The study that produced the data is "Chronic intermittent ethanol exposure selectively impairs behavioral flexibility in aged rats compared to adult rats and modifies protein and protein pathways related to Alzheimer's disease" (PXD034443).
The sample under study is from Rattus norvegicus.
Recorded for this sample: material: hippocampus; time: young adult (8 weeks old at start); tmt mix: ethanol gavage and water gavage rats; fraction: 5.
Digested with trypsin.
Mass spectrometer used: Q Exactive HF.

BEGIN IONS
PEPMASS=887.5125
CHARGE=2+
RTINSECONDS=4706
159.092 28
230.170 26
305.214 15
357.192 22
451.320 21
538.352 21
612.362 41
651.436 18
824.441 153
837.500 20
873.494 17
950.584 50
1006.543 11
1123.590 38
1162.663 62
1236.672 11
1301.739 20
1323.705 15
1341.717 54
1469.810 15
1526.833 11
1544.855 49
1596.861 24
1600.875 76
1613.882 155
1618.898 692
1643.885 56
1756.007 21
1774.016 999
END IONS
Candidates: {"LGWVRPDLGELSK[TMTpro]": "near certain"}
Molecular formula: C75[13C]7H133N19[15N]2O22; Calculated monoisotopic mass: 1773.0110 Da; Mass error: -0.3 ppm; Explained intensity: 56%; Bond coverage: 7 of 12; Protein: NADH dehydrogenase [ubiquinone] 1 alpha subcomplex subunit 8 (Ndufa8, F7EXQ7); Species: Rattus norvegicus; Order taken from the database: L1-W3, V4-R5, P6-D7, G9-E10
Assigned peaks:
  1774.016 prec
  824.441 b7
  1162.663 y8
  950.584 y6
  612.362 b5
  1123.590 b10
  159.092 Imm-W
  357.192 b3
  451.320 y1
  538.352 y2
  1301.739 y9-NH3
  837.500 y5
  651.436 y3
  1323.705 b12
  305.214 tag ion
  1236.672 b11